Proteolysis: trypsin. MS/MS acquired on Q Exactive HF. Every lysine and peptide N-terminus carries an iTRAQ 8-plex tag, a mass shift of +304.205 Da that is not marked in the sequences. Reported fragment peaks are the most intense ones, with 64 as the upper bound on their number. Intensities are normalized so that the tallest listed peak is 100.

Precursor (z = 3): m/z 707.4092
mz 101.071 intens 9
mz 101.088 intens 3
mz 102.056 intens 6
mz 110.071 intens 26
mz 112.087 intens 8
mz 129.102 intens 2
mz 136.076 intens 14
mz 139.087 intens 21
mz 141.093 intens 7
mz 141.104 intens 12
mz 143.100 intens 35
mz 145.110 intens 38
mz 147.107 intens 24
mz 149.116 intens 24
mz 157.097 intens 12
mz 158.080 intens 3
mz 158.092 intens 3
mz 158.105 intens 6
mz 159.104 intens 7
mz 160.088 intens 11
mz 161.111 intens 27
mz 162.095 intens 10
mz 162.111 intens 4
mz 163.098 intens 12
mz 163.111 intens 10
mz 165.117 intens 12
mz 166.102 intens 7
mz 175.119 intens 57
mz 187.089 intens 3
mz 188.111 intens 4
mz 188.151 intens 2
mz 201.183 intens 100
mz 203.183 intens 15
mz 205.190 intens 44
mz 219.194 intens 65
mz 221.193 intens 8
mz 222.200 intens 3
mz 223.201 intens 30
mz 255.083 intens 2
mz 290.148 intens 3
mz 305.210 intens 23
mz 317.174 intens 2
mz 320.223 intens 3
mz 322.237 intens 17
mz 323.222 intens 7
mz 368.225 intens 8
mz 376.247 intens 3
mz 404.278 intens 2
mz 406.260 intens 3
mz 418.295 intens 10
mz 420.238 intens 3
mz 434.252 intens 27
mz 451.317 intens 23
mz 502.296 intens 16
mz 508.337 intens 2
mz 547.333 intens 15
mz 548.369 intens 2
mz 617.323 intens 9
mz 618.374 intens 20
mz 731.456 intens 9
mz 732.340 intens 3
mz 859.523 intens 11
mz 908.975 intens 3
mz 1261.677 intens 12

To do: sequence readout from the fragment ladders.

Charge 3+ and m/z 707.4092 put the neutral mass of the precursor at 2119.206 Da.

The y ions, taken from the C-terminus, build up from water plus a proton (19.018):
y1 175.119: +156.101 = R
y2 290.148: +115.029 = D
y4 502.296: +212.148 = a gap (could be L/I + V, in either order)
y5 617.323: +115.027 = D
y6 732.340: +115.017 = D
From the last y ion to the intact peptide (MH+): 1387.87 = unidentified residues

b series, read from the N-terminus, beginning at a proton (1.007):
b1 434.252: +433.245 = E with the terminal +304.21
b2 547.333: +113.081 = L/I
b3 618.374: +71.041 = A
b4 731.456: +113.082 = L/I
b5 859.523: +128.067 = Q

b 859.523 plus y 732.340 differs from the neutral mass plus two protons by 529.36 = a gap (could be K(+304.21) + P, in either order)

That gives ELALQ<529.36>DD<212.148>DR; these steps do not settle the rest. L stands for leucine or isoleucine, which have the same mass.

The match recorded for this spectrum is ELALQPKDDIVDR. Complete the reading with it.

PK[iTRAQ8plex] weighs 529.353, for the gap of 529.36.
IV weighs 212.152, for the gap of 212.148.
The peptide's calculated mass is 2119.210 Da.

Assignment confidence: 0.99
Fragment matches: 101.071 [immonium Q] | 102.056 [immonium E] | 112.087 [immonium R-NH3] | 158.092 [y1-NH3] | 175.119 [y1] | 290.148 [y2] | 305.210 [cleaved tag] | 406.260 [a1] | 434.252 [b1] | 502.296 [y4] | 547.333 [b2] | 617.323 [y5] | 618.374 [b3] | 731.456 [b4] | 732.340 [y6] | 859.523 [b5]